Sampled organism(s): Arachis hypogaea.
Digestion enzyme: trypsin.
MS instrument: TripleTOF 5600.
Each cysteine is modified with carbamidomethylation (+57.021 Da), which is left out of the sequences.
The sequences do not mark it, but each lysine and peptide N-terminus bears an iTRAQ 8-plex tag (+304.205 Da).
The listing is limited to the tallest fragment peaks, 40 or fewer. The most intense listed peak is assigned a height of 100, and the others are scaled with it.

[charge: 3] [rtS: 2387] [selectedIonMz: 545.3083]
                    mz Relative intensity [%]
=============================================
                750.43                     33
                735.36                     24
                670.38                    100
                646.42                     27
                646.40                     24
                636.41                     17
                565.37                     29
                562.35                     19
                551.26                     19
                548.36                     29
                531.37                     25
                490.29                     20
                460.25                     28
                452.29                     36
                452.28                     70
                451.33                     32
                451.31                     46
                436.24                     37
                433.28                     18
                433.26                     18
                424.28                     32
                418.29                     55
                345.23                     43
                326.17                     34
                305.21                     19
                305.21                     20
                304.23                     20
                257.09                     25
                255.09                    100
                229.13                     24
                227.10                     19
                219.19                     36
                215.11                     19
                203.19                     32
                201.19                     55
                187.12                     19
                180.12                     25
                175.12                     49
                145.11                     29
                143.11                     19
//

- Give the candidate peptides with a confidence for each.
  #1 FLANVDPIDVAR: high, 99%

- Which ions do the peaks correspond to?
  175.12 [y1], 229.13 [y2-NH3], 305.21 [whole tag], 345.23 [y3], 452.28 [b1], 460.25 [y4], 565.37 [b2], 636.41 [b3], 670.38 [y6], 750.43 [b4]

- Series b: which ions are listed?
  b1, b2, b3 and b4.

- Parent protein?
  Glucose-6-phosphate isomerase (Ahy_B10g105390, A0A444X813), residues 185 to 196; it is shared, with other genes numbering 1.

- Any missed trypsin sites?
  Zero missed sites.